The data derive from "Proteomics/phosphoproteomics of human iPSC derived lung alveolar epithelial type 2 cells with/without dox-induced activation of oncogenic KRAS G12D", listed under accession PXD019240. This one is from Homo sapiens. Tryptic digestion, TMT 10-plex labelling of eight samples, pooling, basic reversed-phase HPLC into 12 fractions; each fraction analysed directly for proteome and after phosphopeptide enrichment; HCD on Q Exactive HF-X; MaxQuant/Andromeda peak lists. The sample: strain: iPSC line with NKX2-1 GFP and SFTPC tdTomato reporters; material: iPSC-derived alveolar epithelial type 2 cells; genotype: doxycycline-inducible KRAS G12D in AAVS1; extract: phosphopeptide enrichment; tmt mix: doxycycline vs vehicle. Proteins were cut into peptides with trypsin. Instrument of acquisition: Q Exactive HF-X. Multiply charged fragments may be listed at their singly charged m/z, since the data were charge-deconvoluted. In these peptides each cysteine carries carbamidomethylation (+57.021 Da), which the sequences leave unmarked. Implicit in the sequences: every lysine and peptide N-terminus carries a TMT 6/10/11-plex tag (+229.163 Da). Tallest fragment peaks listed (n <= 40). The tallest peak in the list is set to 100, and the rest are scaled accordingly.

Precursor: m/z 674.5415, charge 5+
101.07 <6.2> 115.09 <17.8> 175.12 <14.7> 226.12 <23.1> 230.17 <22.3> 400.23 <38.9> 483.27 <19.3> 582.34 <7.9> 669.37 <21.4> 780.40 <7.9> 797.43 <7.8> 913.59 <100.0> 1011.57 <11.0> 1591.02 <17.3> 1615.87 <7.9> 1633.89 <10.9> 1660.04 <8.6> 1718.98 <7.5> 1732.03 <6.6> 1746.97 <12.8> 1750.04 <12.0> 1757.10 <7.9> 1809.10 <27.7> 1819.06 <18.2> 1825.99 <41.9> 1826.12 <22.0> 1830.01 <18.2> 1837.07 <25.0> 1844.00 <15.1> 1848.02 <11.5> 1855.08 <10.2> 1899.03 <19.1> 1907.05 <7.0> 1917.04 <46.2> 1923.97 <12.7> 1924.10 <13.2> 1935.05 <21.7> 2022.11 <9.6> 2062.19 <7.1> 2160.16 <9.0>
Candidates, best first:
#1 VKSGT[+79.9663]PPRQGSITSPQANEQSVT[+79.9663]PQR [likely, 65%]
#2 VKS[+79.9663]GTPPRQGSITSPQANEQSVT[+79.9663]PQR [long shot, 25%]
The site of the modification is ambiguous.
Ions assigned (first sequence):
b5-H3PO4+	913.59
b14-H2O+	1917.04
y3+	400.23
b14-H3PO4+	1837.07
PQ internal	226.12
whole tag	230.17
b14+	1935.05
y6-H3PO4+	669.37
y4-H3PO4+	483.27
b13-H2O+	1830.01
y1+	175.12
b12+	1746.97
b13-H3PO4+	1750.04
b13+	1848.02
b5+	1011.57
b11+	1633.89
b16+	2160.16
b11-H2O+	1615.87
y5-H3PO4+	582.34
y7-H3PO4+	797.43
a12+	1718.98
b16-H3PO4+	2062.19
a14+	1907.05
Imm-Q	101.07